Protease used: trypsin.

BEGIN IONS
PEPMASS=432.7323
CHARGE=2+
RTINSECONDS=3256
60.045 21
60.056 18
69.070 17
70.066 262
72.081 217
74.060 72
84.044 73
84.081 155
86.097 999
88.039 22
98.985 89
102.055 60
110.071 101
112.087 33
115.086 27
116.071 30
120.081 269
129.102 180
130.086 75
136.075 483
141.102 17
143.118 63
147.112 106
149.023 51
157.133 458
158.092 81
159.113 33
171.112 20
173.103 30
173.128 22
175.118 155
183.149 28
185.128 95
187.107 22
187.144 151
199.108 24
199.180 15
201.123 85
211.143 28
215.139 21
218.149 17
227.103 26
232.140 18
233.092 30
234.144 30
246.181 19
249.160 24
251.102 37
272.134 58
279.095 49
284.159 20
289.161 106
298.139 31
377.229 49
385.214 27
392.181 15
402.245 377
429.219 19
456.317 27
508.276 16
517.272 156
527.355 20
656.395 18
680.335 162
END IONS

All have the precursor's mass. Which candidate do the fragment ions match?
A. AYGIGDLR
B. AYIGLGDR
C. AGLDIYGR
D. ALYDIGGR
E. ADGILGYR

Best fit: D

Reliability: almost certain, 99%
Annotated peaks: 175.118 y1 +R; 232.140 y2 +G; 289.161 y3 +G; 402.245 y4 +I; 517.272 y5 +D; 680.335 y6 +Y; 185.128 b2 +AL; 158.092 y1-NH3; 272.134 y3-NH3; 157.133 a2; 143.118 internal IG-CO; 171.112 internal IG; 251.102 internal YD-CO; 279.095 internal YD; 392.181 internal LYD; 86.097 imm L/I; 88.039 imm D; 112.087 imm R-NH3; 136.075 imm Y